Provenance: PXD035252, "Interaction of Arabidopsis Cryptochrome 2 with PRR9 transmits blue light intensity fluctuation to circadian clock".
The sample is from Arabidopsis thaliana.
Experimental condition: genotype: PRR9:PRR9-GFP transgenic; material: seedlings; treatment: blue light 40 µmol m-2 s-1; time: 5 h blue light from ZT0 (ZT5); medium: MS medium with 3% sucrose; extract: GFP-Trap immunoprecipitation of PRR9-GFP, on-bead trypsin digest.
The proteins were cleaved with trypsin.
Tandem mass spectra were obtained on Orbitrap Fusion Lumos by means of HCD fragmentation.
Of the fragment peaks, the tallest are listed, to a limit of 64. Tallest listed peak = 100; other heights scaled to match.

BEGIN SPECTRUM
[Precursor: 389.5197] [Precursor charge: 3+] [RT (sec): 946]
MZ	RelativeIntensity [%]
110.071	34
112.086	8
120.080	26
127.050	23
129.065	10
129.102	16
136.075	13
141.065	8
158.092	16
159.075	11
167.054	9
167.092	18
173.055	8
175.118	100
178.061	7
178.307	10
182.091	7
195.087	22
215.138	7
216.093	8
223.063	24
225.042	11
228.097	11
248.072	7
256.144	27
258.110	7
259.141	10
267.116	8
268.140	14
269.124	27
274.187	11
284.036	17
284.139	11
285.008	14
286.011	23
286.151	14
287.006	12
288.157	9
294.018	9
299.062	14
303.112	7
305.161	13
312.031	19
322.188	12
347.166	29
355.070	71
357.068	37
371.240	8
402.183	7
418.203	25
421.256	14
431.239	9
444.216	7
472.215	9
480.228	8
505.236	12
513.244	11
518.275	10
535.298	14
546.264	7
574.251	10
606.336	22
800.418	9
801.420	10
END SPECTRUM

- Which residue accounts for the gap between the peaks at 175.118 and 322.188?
  Delta = 147.070; match: phenylalanine (F) (residue mass 147.068).

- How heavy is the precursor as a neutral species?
  Taking the proton mass 1.00728 off the m/z and then multiplying by 3 gives 1165.537 Da.

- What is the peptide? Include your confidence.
  GDGHGHANVFR [99%]

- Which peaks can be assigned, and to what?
  110.071: immonium H, 112.086: immonium R-NH3, 120.080: immonium F, 158.092: y1-NH3, 173.055: b2, 175.118: y1, 305.161: y2-NH3, 322.188: y2, 421.256: y3, 518.275: y4-NH3, 535.298: y4, 546.264: y10-H2O++, 606.336: y5, 800.418: y7